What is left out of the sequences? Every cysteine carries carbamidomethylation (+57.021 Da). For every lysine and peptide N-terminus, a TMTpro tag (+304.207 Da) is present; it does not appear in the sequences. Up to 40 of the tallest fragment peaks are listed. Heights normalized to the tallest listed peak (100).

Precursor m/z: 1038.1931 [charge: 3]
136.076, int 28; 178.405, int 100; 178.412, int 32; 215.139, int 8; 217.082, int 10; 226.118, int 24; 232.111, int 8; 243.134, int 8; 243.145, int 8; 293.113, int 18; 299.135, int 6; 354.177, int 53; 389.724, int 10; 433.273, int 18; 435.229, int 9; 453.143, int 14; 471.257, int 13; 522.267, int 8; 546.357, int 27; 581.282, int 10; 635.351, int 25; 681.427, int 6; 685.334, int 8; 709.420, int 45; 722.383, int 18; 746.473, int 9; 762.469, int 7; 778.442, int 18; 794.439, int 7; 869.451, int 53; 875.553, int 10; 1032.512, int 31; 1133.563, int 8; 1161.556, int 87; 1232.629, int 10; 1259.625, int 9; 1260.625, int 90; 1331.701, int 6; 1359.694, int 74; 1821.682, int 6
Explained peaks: 136.076: Imm-Y, 215.139: int LE-CO, 217.082: y2-H2O, 226.118: int PQ, 243.134: int LE, 293.113: int YE, 354.177: int PQQ, 433.273: b1, 453.143: int CYE, 522.267: int PQQPA, 546.357: b2, 635.351: int PQQPAL, 681.427: a3, 685.334: int PVTQCV, 709.420: b3, 869.451: b4, 1032.512: b5, 1133.563: a6, 1161.556: b6, 1232.629: y11, 1260.625: b7, 1331.701: a8, 1359.694: b8
Putative peptide: QLYCYEVVPQQPALSPVTQCVLES
Estimated probability: 90%
Modifications: only the fixed ones; Elemental formula: C132[13C]7H219N31[15N]2O43S2; Calculated monoisotopic mass: 3111.5581 Da; Precursor error: -0.2 ppm; Explained intensity: 70%; Cleavages seen: 9 of 23; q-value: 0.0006; Protein match: Coronin-7 (CORO7, P57737); Protein's organism: Homo sapiens; Residues the ladder does not order: P9-A13, L14-S24

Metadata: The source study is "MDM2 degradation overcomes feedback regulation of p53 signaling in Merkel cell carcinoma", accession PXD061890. The origin of the sample is Homo sapiens. Digestion: trypsin. Instrument: Orbitrap Fusion Lumos; fragmentation: HCD.